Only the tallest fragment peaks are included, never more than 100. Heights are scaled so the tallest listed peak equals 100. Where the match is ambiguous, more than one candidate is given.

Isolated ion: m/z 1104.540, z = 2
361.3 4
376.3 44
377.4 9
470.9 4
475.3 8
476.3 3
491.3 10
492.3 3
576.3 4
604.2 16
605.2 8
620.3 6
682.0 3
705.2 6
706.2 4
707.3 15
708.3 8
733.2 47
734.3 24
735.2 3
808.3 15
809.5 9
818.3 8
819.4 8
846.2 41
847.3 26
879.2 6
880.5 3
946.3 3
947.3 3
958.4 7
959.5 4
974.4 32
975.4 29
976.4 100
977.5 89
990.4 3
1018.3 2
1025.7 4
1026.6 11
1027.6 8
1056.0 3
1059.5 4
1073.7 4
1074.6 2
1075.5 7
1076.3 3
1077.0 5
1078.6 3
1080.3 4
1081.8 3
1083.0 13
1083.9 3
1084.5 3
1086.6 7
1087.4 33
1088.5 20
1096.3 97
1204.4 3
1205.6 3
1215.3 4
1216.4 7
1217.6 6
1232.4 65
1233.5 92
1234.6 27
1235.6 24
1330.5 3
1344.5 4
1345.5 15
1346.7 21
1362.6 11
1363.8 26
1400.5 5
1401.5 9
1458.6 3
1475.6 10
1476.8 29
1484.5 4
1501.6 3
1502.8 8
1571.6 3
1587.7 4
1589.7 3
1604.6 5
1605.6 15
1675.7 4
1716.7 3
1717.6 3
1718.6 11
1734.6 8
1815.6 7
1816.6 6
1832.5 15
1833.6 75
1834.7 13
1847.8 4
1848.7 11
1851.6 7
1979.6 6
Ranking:
1. [TMT6plex]-MNEEIQEEPATSEDK[TMT6plex] [0.99]
Mods: a TMT 6/10/11-plex tag on the N-terminus and a TMT 6/10/11-plex tag on K15
Elemental formula: C86[13C]8H152N20[15N]2O36S
Intensity explained: 49%
Bond coverage: 12 of 14
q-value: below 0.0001
Source protein: Ankyrin-2 (Ank2, Q8C8R3)
Species: Mus musculus
Measured neutral mass: 2207.065 Da
Labelled peaks: 376.3 [y1], 377.4 [y1 isotope], 491.3 [y2], 492.3 [y2 isotope], 576.3 [a3], 604.2 [b3], 605.2 [b3 isotope], 620.3 [y3], 705.2 [a4], 707.3 [y4], 708.3 [y4 isotope], 733.2 [b4], 734.3 [b4 isotope], 808.3 [y5], 809.5 [y5 isotope], 818.3 [a5], 846.2 [b5], 847.3 [b5 isotope], 879.2 [y6], 958.4 [y7-H2O], 974.4 [b6], 976.4 [y7], 1075.5 [a7], 1096.3 [precursor-NH3++], 1204.4 [a8], 1215.3 [b8-NH3], 1232.4 [b8], 1344.5 [y10-H2O], 1345.5 [y10-NH3], 1362.6 [y10], 1400.5 [b10], 1458.6 [y11-NH3], 1475.6 [y11], 1501.6 [b11], 1571.6 [b12-NH3], 1587.7 [y12-NH3], 1604.6 [y12], 1716.7 [y13-NH3], 1815.6 [b14-NH3], 1816.6 [b14-NH3 isotope], 1847.8 [y14]

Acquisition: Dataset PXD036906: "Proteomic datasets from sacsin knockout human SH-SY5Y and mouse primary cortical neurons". Sample source (organism): Mus musculus. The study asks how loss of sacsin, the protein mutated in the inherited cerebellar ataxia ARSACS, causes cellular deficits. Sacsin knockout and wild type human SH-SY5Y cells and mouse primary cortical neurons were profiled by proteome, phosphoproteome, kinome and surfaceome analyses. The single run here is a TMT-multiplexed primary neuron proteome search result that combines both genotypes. The digest was prepared with trypsin. The fragmentation method was CID. Expect fragment mass errors of up to 0.5 m/z.